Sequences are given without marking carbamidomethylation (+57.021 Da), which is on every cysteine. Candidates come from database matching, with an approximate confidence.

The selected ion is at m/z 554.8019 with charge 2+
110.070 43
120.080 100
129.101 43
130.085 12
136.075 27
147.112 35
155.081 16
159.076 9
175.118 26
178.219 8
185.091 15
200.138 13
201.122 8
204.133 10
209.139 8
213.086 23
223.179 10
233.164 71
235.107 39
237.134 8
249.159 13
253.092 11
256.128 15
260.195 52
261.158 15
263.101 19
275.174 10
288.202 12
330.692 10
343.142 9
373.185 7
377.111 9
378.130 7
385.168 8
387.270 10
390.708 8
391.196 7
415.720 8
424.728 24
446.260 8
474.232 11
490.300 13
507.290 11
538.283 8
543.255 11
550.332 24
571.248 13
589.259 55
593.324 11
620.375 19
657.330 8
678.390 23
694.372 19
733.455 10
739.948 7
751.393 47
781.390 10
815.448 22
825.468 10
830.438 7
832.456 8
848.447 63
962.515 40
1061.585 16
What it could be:
1. LFPGTFADIK, probability 99%
Theoretical neutral mass: 1107.5964 Da | Share of listed intensity explained: 50% | Bond coverage: 7 of 9 | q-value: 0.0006 | Taxon: Flavobacterium johnsoniae | Neutral mass: 1107.589 Da | Stretches of unproven order: L1-F2, A7-D8
Peaks accounted for:
m/z 120.080: imm. F
m/z 129.101: y1-H2O
m/z 130.085: y1-NH3
m/z 147.112: y1
m/z 155.081: int(PG)
m/z 159.076: int(GT)
m/z 233.164: a2
m/z 256.128: int(PGT)
m/z 260.195: y2
m/z 261.158: b2
m/z 415.720: y8-H2O++
m/z 424.728: y8++
m/z 446.260: y4
m/z 474.232: int(PGTFA)
m/z 589.259: int(PGTFAD)
m/z 593.324: y5
m/z 694.372: y6
m/z 751.393: y7
m/z 830.438: y8-H2O
m/z 848.447: y8

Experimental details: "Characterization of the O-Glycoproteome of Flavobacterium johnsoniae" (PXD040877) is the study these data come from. The origin of the sample is Flavobacterium johnsoniae UW101. Sample conditions: strain: UW101; material: soluble fraction; extract: SDS-PAGE gel bands, trypsin digest. The protease here was trypsin. Spectra were acquired on Orbitrap Fusion Lumos.